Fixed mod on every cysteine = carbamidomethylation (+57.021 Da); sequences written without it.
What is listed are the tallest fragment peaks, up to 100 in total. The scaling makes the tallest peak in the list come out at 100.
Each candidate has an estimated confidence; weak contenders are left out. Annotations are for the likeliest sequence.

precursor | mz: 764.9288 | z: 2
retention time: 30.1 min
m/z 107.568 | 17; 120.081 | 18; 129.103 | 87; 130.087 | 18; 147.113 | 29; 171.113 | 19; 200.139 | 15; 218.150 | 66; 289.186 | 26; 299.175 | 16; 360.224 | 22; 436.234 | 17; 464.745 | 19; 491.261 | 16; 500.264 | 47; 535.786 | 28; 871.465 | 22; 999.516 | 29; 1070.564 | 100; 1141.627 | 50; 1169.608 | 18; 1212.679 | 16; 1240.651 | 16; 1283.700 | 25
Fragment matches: 147.113 = y1 | 218.150 = y2 | 289.186 = y3 | 360.224 = y4 | 871.465 = b9 | 436.234 = b9++ | 999.516 = b11 | 500.264 = b11++ | 1070.564 = b12 | 535.786 = b12++ | 1169.608 = b13 | 1240.651 = b14 | 129.103 = y1-H2O | 130.087 = y1-NH3 | 200.139 = y2-H2O | 491.261 = b11-H2O++ | 1141.627 = a13 | 171.113 = int(AV)
First choice: LRDATTAAAAGAVAAAK [90%]
Chemical formula: C64H113N21O22
Bond coverage: 7 of 16
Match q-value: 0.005
Neutral mass: 1527.843 Da
Residues whose order the peaks leave open: L1-A9, A10-G11

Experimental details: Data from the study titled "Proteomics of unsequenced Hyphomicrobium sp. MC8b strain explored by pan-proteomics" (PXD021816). Species sampled: Hyphomicrobium sp. MC8b. Differential label-free shotgun proteomics of the unsequenced dichloromethane-degrading bacterium Hyphomicrobium sp. MC8b grown with dichloromethane or methanol as sole carbon source (five biological replicates each in the study), searched against a pan-proteome database of 13 Hyphomicrobium genomes. The aim was to identify proteins needed for dichloromethane degradation, notably the DcmA dehalogenase. The sample: strain: MC8b; material: cells; medium: mineral minimal medium; time: exponential phase; genome: PRJEB40967. Enzymatic digestion was performed using trypsin. Measurements were performed with Q Exactive HF as the instrument.